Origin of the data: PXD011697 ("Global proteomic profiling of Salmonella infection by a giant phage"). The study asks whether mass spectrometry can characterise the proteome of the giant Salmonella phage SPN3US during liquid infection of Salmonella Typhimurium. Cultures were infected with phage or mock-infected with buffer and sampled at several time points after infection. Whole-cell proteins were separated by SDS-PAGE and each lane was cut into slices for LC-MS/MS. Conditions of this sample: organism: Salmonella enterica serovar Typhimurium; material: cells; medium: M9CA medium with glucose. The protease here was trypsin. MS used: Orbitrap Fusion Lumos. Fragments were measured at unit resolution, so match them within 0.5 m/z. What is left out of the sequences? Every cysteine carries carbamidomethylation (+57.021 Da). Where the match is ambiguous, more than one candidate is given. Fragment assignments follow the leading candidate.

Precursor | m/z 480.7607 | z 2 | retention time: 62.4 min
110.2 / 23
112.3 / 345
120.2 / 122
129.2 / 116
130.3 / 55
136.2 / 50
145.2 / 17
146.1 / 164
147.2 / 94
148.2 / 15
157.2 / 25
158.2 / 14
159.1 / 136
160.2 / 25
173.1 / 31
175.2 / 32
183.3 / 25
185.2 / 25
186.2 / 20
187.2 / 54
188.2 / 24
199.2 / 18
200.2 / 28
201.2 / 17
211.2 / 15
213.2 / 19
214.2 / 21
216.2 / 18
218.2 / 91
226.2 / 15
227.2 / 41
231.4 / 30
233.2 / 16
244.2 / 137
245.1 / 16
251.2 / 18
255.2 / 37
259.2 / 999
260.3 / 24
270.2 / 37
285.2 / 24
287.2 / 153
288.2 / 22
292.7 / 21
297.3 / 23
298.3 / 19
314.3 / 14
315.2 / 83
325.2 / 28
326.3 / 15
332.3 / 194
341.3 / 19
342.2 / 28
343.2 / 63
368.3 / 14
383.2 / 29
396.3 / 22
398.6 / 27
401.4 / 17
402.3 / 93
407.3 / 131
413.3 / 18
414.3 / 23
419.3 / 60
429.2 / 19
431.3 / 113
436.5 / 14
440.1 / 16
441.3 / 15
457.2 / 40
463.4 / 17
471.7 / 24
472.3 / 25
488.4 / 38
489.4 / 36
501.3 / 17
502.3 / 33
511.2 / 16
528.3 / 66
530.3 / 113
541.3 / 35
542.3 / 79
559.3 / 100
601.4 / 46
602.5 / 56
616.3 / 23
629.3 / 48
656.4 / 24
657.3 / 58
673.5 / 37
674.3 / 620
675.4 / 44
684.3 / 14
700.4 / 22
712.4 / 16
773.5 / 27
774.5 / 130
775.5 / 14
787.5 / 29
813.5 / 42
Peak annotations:
y1: 147.2
y2: 218.2
y3: 332.3
y4: 431.3
y5: 559.3
y6: 674.3
y7: 787.5
b2: 287.2
b3: 402.3
b4: 530.3
b5: 629.3
y1-H2O: 129.2
y2-H2O: 200.2
y3-NH3: 315.2
y4-NH3: 414.3
y5-NH3: 542.3
y6-H2O: 656.4
y6-NH3: 657.3
a1: 146.1
a2: 259.2
a4: 502.3
a5: 601.4
imm. F: 120.2
y6 iso1: 675.4
First choice: [Delta:H(2)C(2)]-FLDQVNAK (confidence 75%)